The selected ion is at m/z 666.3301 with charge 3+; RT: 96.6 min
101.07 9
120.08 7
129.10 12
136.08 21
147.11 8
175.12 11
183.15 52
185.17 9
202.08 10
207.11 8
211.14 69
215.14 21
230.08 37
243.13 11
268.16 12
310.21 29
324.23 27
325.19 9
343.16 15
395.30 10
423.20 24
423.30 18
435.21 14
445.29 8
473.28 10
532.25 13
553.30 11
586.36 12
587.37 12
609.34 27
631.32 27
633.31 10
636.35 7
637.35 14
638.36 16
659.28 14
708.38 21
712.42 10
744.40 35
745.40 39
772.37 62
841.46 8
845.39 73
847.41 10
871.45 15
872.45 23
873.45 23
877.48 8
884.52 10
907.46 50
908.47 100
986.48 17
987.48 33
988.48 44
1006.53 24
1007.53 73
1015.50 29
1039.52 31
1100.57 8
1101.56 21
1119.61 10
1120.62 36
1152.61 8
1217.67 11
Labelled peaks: 147.11 is y1 +K | 633.31 is y5 | 845.39 is y7 +PD | 423.20 is y7^2+ | 1015.50 is y9 +GL | 659.28 is b5 | 772.37 is b6 +L | 435.21 is b7^2+ +P | 1039.52 is b9 +IG | 1152.61 is b10 +L | 129.10 is y1-H2O
Candidate: M(ox)ERPELPIGLPDDIEEK (confidence 0.90)
PTMs: oxidation on M1
Intensity explained: 20%
Precursor neutral mass: 1995.968 Da
Order not shown by the fragments: M1-E5, P11-D12, D13-E16
Probably co-isolated: LPIVYIVENNR, charge 2, m/z 665.38; its peaks: 175.12 is y1 | 211.14 is b2 | 324.23 is b3 | 423.30 is b4 | 532.25 is y4 | 586.36 is b5 | 631.32 is y5 | 744.40 is y6 | 907.46 is y7 | 1006.53 is y8 | 1119.61 is y9

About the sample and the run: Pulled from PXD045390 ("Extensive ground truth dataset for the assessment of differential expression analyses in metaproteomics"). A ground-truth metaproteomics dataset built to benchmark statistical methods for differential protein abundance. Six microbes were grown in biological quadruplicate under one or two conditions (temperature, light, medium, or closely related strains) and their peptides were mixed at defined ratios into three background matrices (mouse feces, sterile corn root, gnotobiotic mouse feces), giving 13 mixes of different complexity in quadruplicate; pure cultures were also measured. The digesting enzyme was trypsin. MS2 spectra: HCD, acquired on Orbitrap Exploris 480.